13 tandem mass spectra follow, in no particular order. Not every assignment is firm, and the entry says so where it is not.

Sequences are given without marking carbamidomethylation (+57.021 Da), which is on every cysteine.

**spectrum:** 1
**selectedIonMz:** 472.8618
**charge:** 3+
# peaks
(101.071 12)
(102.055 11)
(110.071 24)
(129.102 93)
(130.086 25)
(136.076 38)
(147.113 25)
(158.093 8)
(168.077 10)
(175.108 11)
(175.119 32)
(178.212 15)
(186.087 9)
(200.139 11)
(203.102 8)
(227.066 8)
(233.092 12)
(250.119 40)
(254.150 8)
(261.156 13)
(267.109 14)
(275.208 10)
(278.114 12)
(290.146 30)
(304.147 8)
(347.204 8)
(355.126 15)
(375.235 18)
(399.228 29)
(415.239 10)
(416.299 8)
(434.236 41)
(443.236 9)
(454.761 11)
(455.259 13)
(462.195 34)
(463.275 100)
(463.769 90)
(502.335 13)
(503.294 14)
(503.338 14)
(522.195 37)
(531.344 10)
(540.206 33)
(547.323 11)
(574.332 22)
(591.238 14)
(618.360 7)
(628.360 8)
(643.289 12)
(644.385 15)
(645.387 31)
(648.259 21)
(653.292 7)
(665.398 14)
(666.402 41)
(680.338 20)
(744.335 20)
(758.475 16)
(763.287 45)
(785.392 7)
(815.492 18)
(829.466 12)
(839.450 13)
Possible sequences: no reliable match

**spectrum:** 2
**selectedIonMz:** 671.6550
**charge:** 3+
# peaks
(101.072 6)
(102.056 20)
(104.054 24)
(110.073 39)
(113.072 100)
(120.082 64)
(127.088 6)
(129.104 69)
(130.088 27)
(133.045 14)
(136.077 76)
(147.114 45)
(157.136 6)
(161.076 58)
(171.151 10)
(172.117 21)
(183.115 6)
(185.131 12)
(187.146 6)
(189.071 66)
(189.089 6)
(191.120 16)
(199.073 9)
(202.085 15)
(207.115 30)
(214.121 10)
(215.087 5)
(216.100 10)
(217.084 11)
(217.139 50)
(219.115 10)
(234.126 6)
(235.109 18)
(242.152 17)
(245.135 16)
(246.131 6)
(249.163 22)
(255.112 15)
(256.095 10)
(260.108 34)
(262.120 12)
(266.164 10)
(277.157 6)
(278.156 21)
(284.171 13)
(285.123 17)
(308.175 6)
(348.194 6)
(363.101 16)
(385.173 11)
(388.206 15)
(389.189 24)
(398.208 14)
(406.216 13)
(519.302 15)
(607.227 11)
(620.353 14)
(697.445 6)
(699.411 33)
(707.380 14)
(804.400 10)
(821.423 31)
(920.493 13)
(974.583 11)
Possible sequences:
1) MLSDCIGSEVVNSTLQMK picked at isotope +1 (prob. 99%)
PTMs: only the fixed ones; Matched intensity: 35%
Labelled peaks: 101.072: imm(Q) | 102.056: imm(E) | 104.054: imm(M) | 129.104: y_1-18 | 130.088: y_1-17 | 133.045: imm(C(cam)) | 147.114: y_1 | 217.139: a_2 | 245.135: b_2 | 278.156: y_2 | 363.101: SDC internal | 388.206: y_3-18 | 389.189: y_3-17 | 406.216: y_3 | 519.302: y_4 | 607.227: b_5 | 620.353: y_5 | 707.380: y_6 | 804.400: y_7-17 | 821.423: y_7 | 920.493: y_8

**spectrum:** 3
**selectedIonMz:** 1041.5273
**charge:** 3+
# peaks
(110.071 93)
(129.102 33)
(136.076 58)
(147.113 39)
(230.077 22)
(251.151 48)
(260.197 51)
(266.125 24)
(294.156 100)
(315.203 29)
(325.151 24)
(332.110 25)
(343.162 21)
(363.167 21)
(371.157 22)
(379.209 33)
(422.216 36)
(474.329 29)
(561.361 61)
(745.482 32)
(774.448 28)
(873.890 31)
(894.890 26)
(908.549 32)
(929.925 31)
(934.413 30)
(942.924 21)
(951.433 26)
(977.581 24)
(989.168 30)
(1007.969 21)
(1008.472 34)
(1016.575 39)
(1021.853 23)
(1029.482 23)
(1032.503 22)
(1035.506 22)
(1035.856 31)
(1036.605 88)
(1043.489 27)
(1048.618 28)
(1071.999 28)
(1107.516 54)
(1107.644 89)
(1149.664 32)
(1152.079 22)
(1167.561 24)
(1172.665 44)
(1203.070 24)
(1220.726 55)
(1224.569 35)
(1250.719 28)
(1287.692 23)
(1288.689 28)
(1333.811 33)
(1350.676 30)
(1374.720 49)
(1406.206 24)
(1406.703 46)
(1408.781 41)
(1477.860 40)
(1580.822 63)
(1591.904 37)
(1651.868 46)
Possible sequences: unknown

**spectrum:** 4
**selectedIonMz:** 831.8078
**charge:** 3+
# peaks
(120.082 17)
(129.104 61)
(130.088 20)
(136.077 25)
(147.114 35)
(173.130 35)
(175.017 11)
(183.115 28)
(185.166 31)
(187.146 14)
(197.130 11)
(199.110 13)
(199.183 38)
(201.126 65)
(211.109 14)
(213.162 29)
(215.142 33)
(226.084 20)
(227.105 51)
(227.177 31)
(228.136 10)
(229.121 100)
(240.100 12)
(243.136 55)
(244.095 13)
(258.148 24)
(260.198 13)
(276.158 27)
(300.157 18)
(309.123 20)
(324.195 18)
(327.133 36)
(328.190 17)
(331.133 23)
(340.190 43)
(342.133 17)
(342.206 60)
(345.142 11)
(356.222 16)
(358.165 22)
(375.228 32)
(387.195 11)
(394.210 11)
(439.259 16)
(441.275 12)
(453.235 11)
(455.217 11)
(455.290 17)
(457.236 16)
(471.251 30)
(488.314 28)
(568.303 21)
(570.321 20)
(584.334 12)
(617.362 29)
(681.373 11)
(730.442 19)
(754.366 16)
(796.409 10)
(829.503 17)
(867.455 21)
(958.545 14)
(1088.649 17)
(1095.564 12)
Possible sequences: no peptide assigned

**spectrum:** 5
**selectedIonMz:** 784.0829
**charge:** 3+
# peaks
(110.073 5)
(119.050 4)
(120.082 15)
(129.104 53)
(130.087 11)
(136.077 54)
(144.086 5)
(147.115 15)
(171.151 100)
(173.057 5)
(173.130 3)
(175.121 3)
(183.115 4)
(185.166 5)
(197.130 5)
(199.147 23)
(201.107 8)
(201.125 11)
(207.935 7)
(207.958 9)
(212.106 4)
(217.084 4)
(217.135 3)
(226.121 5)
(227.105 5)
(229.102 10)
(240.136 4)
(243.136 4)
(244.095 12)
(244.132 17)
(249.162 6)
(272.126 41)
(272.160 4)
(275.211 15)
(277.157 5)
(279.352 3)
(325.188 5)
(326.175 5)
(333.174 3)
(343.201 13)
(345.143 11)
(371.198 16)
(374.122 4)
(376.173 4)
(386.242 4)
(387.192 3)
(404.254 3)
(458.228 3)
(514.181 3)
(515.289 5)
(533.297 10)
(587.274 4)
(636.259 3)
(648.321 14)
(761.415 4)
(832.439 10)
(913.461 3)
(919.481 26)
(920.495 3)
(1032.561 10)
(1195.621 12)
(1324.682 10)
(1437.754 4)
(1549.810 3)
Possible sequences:
1) VVN(deam)GVVTDQLEYLSAIDEEKK (prob. 98%)
PTMs: deamidation on N3; Matched intensity: 79%
Labelled peaks: 129.104: y_1-18 | 130.087: y_1-17 | 136.077: imm(Y) | 147.115: y_1 | 171.151: a_2 | 173.057: N(deam)G internal | 173.130: VT-28 internal | 183.115: VT-18 internal | 199.147: b_2 | 201.125: VT internal | 217.084: TD internal | 243.136: LE internal | 244.095: DQ internal | 249.162: YL-28 internal | 272.126: VN(deam)G internal | 272.160: LSA internal | 275.211: y_2 | 277.157: YL internal | 343.201: a_4 | 345.143: TDQ internal | 371.198: b_4 | 374.122: DEE internal | 386.242: y_3-18 | 387.192: EEK internal | 404.254: y_3 | 458.228: TDQL internal | 515.289: y_4-18 | 533.297: y_4 | 648.321: y_5 | 761.415: y_6 | 832.439: y_7 | 913.461: b_9 | 919.481: y_8 | 920.495: y_8 isotope | 1032.561: y_9 | 1195.621: y_10 | 1324.682: y_11 | 1437.754: y_12

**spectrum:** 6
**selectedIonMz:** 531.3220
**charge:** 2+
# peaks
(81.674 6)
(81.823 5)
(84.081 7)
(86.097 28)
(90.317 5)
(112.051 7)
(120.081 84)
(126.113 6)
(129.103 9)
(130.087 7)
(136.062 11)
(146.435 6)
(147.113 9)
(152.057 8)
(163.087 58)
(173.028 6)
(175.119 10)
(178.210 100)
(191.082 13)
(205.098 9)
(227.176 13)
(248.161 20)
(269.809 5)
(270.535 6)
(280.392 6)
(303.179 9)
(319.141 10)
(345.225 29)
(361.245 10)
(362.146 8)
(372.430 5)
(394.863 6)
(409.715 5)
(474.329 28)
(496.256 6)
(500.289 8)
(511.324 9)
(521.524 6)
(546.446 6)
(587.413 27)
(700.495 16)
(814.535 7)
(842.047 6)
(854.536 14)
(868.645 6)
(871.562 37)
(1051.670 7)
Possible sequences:
1) (ac)-FGNLILITK picked at isotope +1 (prob. 90%)
PTMs: acetylation on the N-terminus; Matched intensity: 44%
Labelled peaks: 84.081: imm(K-17) | 86.097: imm(L/I) | 120.081: imm(F) | 129.103: y_1-18 | 130.087: y_1-17 | 147.113: y_1 | 227.176: LI internal | 248.161: y_2 | 361.245: y_3 | 474.329: y_4 | 587.413: y_5 | 700.495: y_6 | 814.535: y_7 | 854.536: y_8-17 | 871.562: y_8

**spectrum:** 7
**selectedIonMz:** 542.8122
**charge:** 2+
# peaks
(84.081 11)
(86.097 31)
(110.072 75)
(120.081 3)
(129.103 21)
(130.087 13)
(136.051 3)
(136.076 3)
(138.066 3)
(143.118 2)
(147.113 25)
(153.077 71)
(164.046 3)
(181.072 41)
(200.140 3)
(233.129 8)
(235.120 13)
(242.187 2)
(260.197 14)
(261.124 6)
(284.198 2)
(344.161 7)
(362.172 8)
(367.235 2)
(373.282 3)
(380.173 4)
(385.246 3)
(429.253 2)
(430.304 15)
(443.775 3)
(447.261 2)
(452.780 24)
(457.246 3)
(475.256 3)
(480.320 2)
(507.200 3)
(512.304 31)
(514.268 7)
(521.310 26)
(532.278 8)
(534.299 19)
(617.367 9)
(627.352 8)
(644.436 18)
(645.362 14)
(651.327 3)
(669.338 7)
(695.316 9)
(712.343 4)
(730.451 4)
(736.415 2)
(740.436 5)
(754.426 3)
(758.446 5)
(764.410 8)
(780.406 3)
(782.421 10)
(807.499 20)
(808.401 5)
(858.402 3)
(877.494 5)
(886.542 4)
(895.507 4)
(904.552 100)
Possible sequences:
1) (ac)-HPYTIGLLK picked at isotope +1 (prob. 90%)
PTMs: acetylation on the N-terminus; Matched intensity: 56%
Labelled peaks: 84.081: imm(K-17) | 86.097: imm(L/I) | 110.072: imm(H) | 129.103: y_1-18 | 130.087: y_1-17 | 136.076: imm(Y) | 147.113: y_1 | 233.129: PY-28 internal | 242.187: y_2-18 | 260.197: y_2 | 261.124: PY internal | 284.198: IGL internal | 344.161: PYT-18 internal | 362.172: PYT internal | 373.282: y_3 | 385.246: TIGL internal | 430.304: y_4 | 443.775: y_8-18^2+ | 452.780: y_8^2+ | 475.256: PYTI internal | 532.278: PYTIG internal | 644.436: y_6 | 645.362: PYTIGL internal | 807.499: y_7 | 886.542: y_8-18 | 904.552: y_8

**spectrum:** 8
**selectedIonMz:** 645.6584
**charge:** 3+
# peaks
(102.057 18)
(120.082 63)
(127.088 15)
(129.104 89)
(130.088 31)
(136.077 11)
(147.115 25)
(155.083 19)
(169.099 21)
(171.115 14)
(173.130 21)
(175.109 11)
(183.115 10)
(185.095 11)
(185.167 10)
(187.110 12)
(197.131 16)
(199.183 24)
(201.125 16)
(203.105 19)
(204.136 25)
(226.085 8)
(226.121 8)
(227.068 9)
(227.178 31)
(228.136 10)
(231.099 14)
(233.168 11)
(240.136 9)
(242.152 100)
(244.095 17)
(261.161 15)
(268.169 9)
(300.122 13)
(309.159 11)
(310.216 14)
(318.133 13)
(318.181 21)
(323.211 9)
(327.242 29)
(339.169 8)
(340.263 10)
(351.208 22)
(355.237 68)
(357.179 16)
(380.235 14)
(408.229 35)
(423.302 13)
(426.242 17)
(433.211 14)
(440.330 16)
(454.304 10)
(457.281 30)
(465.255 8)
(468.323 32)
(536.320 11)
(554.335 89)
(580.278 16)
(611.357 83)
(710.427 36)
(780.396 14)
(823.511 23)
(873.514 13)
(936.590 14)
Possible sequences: no confident match

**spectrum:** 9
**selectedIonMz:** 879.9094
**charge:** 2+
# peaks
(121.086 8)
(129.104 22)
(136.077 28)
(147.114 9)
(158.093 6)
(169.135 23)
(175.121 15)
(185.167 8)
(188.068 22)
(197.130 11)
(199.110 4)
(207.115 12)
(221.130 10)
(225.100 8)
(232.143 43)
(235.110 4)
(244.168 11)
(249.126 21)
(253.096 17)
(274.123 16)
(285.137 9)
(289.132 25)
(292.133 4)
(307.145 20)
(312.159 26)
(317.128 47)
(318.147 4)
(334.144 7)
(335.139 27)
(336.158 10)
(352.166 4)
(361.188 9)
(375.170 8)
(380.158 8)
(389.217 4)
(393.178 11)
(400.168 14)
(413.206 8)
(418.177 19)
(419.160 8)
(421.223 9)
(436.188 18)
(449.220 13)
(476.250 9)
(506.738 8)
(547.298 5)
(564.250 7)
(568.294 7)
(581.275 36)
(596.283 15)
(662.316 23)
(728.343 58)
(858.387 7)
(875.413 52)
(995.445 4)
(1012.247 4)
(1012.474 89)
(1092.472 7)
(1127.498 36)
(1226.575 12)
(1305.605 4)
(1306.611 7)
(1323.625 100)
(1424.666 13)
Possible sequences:
1) (ac)-GSFTPVDHFFGYEGR picked at isotope +1 (prob. 99%)
PTMs: acetylation on the N-terminus; Matched intensity: 70%
Labelled peaks: 136.077: imm(Y) | 158.093: y_1-17 | 169.135: PV-28 internal | 175.121: y_1 | 197.130: PV internal | 199.110: TP internal | 207.115: SF-28 internal | 221.130: FT-28 internal | 225.100: DH-28 internal | 232.143: y_2 | 235.110: SF internal | 249.126: FT internal | 253.096: DH internal | 285.137: HF internal | 312.159: PVD internal | 318.147: SFT-18 internal | 334.144: b_3 | 336.158: SFT internal | 352.166: VDH internal | 361.188: y_3 | 400.168: DHF internal | 413.206: TPVD internal | 449.220: PVDH internal | 506.738: y_8^2+ | 564.250: y_9^2+ | 581.275: y_5 | 596.283: PVDHF internal | 662.316: y_11^2+ | 728.343: y_6 | 858.387: y_7-17 | 875.413: y_7 | 995.445: y_8-17 | 1012.474: y_8 | 1127.498: y_9 | 1226.575: y_10 | 1305.605: y_11-18 | 1306.611: y_11-17 | 1323.625: y_11 | 1424.666: y_12

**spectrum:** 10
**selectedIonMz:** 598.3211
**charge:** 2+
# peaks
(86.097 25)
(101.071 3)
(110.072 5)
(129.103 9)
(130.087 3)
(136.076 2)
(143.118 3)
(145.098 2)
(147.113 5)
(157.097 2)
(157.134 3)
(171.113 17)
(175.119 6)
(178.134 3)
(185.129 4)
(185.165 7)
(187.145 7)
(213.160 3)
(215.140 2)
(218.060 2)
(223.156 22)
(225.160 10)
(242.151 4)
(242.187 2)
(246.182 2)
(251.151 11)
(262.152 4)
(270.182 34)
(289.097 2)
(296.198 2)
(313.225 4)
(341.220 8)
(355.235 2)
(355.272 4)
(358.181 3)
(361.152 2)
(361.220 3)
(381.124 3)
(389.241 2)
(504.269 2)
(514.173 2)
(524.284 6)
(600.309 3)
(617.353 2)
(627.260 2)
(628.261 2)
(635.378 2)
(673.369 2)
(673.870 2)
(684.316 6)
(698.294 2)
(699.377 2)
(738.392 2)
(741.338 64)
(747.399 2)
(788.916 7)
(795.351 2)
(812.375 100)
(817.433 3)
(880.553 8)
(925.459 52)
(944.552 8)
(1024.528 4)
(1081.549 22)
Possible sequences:
1) IGVIAGCYVSR picked at isotope +1 (prob. 99%)
PTMs: only the fixed ones; Matched intensity: 73%
Labelled peaks: 86.097: imm(L/I) | 129.103: GV-28 internal | 136.076: imm(Y) | 143.118: a_2 | 157.097: GV internal | 157.134: IA-28 internal | 171.113: b_2 | 175.119: y_1 | 185.129: IA internal | 185.165: VI-28 internal | 213.160: VI internal | 218.060: GC internal | 242.151: IAG internal | 242.187: a_3 | 262.152: y_2 | 270.182: b_3 | 289.097: AGC internal | 341.220: GVIA internal | 361.220: y_3 | 381.124: GCY internal | 524.284: y_4 | 684.316: y_5 | 741.338: y_6 | 795.351: y_7-17 | 812.375: y_7 | 925.459: y_8 | 1024.528: y_9 | 1081.549: y_10

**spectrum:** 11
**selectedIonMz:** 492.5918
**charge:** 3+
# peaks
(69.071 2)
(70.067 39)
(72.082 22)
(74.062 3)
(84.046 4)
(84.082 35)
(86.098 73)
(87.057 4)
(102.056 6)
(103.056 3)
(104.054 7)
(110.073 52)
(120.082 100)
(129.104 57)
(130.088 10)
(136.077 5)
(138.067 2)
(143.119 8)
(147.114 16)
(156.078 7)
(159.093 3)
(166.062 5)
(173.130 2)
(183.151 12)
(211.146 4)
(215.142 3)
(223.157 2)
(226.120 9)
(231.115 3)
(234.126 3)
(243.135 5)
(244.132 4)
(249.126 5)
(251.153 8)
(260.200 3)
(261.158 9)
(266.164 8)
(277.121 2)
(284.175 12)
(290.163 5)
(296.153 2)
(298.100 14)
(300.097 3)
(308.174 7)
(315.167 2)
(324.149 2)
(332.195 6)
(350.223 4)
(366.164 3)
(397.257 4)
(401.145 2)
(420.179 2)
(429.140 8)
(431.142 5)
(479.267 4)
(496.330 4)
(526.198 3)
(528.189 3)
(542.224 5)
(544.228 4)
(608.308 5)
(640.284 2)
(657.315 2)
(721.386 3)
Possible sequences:
1) CHMILPIEFANK picked at isotope +3 (prob. 99%)
PTMs: only the fixed ones; Matched intensity: 75%
Labelled peaks: 70.067: imm(P) | 74.062: y_1^2+ | 84.046: imm(E-18) | 84.082: imm(K-17) | 86.098: imm(L/I) | 87.057: imm(N) | 102.056: imm(E) | 104.054: imm(M) | 110.073: imm(H) | 120.082: imm(F) | 129.104: y_1-18 | 130.088: y_1-17 | 147.114: y_1 | 183.151: LP-28 internal | 211.146: LP internal | 215.142: IE-28 internal | 243.135: IE internal | 244.132: y_2-17 | 249.126: EF-28 internal | 261.158: y_2 | 277.121: EF internal | 298.100: b_2 | 315.167: y_3-17 | 332.195: y_3 | 401.145: a_3 | 429.140: b_3 | 479.267: y_4 | 542.224: b_4 | 608.308: y_5 | 721.386: y_6

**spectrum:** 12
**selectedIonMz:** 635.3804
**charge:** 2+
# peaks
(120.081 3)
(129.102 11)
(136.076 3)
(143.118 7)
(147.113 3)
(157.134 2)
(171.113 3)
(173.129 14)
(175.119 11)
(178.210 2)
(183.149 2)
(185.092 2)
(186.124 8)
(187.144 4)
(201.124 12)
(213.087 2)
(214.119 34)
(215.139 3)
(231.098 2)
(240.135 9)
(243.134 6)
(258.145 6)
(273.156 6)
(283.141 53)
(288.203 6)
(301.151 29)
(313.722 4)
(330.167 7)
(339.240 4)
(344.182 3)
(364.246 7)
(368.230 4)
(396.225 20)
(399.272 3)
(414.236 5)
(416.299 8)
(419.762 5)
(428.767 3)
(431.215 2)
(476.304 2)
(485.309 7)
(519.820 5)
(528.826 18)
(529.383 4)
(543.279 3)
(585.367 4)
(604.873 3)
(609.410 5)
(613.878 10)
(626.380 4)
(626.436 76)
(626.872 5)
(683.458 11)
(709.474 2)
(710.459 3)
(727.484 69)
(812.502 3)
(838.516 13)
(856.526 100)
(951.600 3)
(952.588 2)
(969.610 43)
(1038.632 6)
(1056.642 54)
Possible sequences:
1) (ac)-GLSLETPIKLR picked at isotope +1 (prob. 90%)
PTMs: acetylation on the N-terminus; Matched intensity: 67%
Labelled peaks: 173.129: LS-28 internal | 175.119: y_1 | 201.124: LS internal | 213.087: ET-18 internal | 215.139: LE-28 internal | 231.098: ET internal | 243.134: LE internal | 288.203: y_2 | 313.722: y_5^2+ | 330.167: SLE internal | 339.240: PIK internal | 344.182: LET internal | 364.246: y_6^2+ | 399.272: y_3-17 | 416.299: y_3 | 419.762: y_7-18^2+ | 428.767: y_7^2+ | 431.215: SLET internal | 476.304: y_8-18^2+ | 485.309: y_8^2+ | 519.820: y_9-18^2+ | 528.826: y_9^2+ | 529.383: y_4 | 585.367: y_10^2+ | 609.410: y_5-17 | 626.436: y_5 | 709.474: y_6-18 | 710.459: y_6-17 | 727.484: y_6 | 838.516: y_7-18 | 856.526: y_7 | 951.600: y_8-18 | 952.588: y_8-17 | 969.610: y_8 | 1038.632: y_9-18 | 1056.642: y_9

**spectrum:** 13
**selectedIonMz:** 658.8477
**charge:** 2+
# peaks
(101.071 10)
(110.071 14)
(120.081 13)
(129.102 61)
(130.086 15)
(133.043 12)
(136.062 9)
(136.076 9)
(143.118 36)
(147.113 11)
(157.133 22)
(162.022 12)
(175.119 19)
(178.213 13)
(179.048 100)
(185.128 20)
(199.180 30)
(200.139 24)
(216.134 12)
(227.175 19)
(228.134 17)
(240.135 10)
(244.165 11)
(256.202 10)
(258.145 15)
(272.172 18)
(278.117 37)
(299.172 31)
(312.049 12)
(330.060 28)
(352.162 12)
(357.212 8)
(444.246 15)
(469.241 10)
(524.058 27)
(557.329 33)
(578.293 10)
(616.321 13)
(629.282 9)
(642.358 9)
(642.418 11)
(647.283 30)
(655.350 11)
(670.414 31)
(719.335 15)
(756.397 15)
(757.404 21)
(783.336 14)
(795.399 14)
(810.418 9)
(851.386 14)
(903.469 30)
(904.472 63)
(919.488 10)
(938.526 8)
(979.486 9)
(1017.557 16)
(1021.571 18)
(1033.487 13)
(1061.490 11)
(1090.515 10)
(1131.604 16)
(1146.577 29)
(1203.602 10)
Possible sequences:
1) ILSKDIPNGTVC (prob. 99%)
PTMs: only the fixed ones; Matched intensity: 33%
Labelled peaks: 133.043: imm(C(cam)) | 179.048: y_1 | 199.180: a_2 | 227.175: b_2 | 240.135: GTV-18 internal | 258.145: GTV internal | 278.117: y_2 | 357.212: KDI internal | 444.246: LSKD internal | 469.241: PNGTV internal | 557.329: b_5 | 642.418: a_6 | 647.283: y_6 | 670.414: b_6 | 938.526: b_9 | 1021.571: b_10-18 | 1090.515: y_10 | 1203.602: y_11

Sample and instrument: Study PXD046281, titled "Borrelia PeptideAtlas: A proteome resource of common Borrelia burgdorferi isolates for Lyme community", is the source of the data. Species of origin: Borreliella burgdorferi.